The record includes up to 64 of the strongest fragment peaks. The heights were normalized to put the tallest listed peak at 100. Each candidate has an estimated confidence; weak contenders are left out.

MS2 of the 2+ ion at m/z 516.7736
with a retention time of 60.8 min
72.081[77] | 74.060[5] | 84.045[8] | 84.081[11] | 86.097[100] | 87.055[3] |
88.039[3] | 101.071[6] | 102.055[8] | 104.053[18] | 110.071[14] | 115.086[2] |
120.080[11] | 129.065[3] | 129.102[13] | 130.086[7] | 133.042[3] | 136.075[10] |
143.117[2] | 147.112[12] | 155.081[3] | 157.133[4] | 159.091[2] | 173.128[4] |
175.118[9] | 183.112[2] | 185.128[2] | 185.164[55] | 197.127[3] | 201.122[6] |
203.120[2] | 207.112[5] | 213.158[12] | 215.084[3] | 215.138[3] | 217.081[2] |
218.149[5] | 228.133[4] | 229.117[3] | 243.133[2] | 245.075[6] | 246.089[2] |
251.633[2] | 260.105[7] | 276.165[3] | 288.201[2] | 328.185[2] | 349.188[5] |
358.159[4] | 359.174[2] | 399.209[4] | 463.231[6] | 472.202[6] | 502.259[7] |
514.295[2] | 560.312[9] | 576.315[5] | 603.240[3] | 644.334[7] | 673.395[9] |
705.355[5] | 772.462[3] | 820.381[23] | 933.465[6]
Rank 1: VLDELNMAK - firm, 99%
Modifications: none
Molecular formula: C44H77N11O15S
Precursor error: +0.5 ppm
Intensity explained: 74%
Cleavages seen: 8 of 8
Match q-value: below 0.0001
Protein match: Keratin, type I cytoskeletal 13-like (LOC115575999, A0A671WD09)
Protein positions: 195-203
Taxon: Sparus aurata
Precursor neutral mass: 1031.533 Da
Order taken from the database: none
Assigned peaks: y1 147.11; y2 218.15; y3 349.19; y4 463.23; y5 576.32; y6 705.36; y7 820.38; y8 933.47; b2 213.16; b3 328.19; y1-H2O 129.10; y1-NH3 130.09; y2-NH3 201.12; a2 185.16; internal-EL-CO 215.14; internal-DE-CO 217.08; internal-LN 228.13; internal-LD 229.12; internal-EL 243.13; internal-DE 245.08; internal-NM 246.09; internal-LDE 358.16; internal-LNM 359.17; internal-DELN 472.20; immonium V 72.08; immonium E-H2O 84.05; immonium K-NH3 84.08; immonium L/I 86.10; immonium N 87.06; immonium D 88.04; immonium E 102.06; immonium M 104.05

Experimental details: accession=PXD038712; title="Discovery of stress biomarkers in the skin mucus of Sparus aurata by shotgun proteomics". This sample is of Sparus aurata origin. Conditions of this sample: material: skin mucus; treatment: hypoxia. Peptides were produced with trypsin as the protease. The instrument was Q Exactive.